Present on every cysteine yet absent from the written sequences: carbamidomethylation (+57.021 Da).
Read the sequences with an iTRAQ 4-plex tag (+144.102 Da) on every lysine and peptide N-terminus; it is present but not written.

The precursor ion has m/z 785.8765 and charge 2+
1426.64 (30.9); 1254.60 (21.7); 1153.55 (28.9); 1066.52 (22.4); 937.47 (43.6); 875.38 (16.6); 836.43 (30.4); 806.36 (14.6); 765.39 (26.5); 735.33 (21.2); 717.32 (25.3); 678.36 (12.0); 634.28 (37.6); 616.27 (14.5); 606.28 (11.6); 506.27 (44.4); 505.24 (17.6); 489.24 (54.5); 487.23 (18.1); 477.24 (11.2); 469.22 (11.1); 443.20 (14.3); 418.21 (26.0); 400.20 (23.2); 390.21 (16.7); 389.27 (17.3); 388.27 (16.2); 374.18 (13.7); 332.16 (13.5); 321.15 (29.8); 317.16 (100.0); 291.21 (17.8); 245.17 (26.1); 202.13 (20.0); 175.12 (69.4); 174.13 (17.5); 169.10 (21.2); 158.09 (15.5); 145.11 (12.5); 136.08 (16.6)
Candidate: GDTSETASATPAYR
Certainty: secure
Runners-up: none in contention
Molecular formula: C62[13C]3H103N18[15N]O26 | Monoisotopic mass: 1569.7393 Da | Precursor mass error: -0.5 ppm | Explained intensity: 85% | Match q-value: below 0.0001 | Measured neutral mass: 1569.738 Da
Fragment annotation: immonium Y 136.08, cleaved tag 145.11, y1-NH3+ 158.09, int. PA 169.10, a1+ 174.13, y1+ 175.12, b1+ 202.13, b2+ 317.16, y2-NH3+ 321.15, int. PAY 332.16, a3+ 390.21, b3-H2O+ 400.20, b3+ 418.21, a4+ 477.24, b4-H2O+ 487.23, y4-NH3+ 489.24, b4+ 505.24, y4+ 506.27, a5+ 606.28, b5-H2O+ 616.27, b5+ 634.28, y6+ 678.36, b6-H2O+ 717.32, b6+ 735.33, y7+ 765.39, b7+ 806.36, y8+ 836.43, b8-H2O+ 875.38, y9+ 937.47, y10+ 1066.52, y11+ 1153.55, y12+ 1254.60

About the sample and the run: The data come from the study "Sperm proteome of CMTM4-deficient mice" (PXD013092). Taxonomy: Mus musculus. Conditions of this sample: material: sperm; itraq mix: Cmtm4 knockout and wild type. The protease used was trypsin. Measurements were performed with Q Exactive as the instrument.